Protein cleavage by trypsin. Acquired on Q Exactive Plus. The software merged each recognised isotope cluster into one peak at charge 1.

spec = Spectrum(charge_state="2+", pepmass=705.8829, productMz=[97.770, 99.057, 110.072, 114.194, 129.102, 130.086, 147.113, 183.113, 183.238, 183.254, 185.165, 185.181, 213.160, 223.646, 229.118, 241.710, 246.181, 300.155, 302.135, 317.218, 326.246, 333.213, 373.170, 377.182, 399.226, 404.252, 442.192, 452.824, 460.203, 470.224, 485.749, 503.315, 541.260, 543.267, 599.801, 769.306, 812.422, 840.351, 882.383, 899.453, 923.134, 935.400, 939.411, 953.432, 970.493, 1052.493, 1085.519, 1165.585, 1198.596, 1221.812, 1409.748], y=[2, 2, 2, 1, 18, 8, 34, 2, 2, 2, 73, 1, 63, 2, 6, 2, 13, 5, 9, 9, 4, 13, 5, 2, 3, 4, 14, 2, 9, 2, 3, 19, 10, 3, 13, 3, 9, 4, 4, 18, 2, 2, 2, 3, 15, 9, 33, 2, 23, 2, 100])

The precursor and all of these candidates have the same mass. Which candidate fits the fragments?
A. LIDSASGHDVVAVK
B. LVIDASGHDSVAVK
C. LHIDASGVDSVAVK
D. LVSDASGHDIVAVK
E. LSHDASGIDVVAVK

B.

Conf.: 99%
Fragment annotation:
110.072 → immonium H
129.102 → y1-18
130.086 → y1-17
147.113 → y1
185.165 → a2
213.160 → b2
229.118 → internal ID
246.181 → y2
300.155 → internal IDA
302.135 → internal DSV
317.218 → y3
326.246 → b3
373.170 → internal DSVA
399.226 → internal VIDA
485.749 → y10^2+
503.315 → y5
543.267 → y11^2+
599.801 → y12^2+
812.422 → y8
899.453 → y9
970.493 → y10
1085.519 → y11
1165.585 → b12
1198.596 → y12